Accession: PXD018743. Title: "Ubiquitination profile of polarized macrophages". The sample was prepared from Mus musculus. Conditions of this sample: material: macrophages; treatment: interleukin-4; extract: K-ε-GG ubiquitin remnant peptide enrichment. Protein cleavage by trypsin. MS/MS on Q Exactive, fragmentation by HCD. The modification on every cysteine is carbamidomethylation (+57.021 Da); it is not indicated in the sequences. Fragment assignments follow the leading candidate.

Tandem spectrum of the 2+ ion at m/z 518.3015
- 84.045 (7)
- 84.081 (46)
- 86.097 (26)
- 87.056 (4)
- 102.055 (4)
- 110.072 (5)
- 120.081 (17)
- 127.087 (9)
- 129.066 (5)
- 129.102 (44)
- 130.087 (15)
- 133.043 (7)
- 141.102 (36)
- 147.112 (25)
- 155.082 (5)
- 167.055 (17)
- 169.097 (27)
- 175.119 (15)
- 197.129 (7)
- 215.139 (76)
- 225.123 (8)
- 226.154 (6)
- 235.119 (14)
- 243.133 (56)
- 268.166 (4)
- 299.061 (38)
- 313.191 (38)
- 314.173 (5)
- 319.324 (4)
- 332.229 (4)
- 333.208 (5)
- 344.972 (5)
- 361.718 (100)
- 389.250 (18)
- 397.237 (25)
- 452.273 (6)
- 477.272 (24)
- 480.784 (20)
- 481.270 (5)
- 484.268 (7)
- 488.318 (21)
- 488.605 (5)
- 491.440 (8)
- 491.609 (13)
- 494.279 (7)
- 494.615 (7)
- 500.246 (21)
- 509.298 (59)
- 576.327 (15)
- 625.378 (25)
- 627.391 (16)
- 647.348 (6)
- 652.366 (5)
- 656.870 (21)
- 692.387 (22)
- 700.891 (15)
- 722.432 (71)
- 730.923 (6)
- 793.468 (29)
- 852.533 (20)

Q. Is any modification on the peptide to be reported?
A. Yes, it bears a diglycine remnant of ubiquitin on K7.

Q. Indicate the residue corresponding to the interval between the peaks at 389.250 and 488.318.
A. Measured gap 99.068 versus residue mass 99.068: a match to valine (V).

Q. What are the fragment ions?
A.
m/z 147.112: y1 +K
m/z 389.250: y2 +K(gg)
m/z 488.318: y3 +V
m/z 625.378: y4 +H
m/z 313.191: y4^2+
m/z 722.432: y5 +P
m/z 361.718: y5^2+
m/z 793.468: y6 +A
m/z 397.237: y6^2+
m/z 243.133: b2 +EL
m/z 314.173: b3 +A
m/z 647.348: b6 +PHV
m/z 129.102: y1-H2O
m/z 130.087: y1-NH3
m/z 225.123: b2-H2O
m/z 102.055: a1
m/z 215.139: a2
m/z 509.298: p-H2O^2+
m/z 141.102: int AP-CO
m/z 169.097: int AP
m/z 235.119: int PH
m/z 576.327: int PHVK(gg)
m/z 84.045: imm(E-H2O)
m/z 84.081: imm(K-NH3)
m/z 86.097: imm(L/I)
m/z 110.072: imm(H)

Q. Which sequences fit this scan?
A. ELAPHVK(gg)K
Match probability: 99%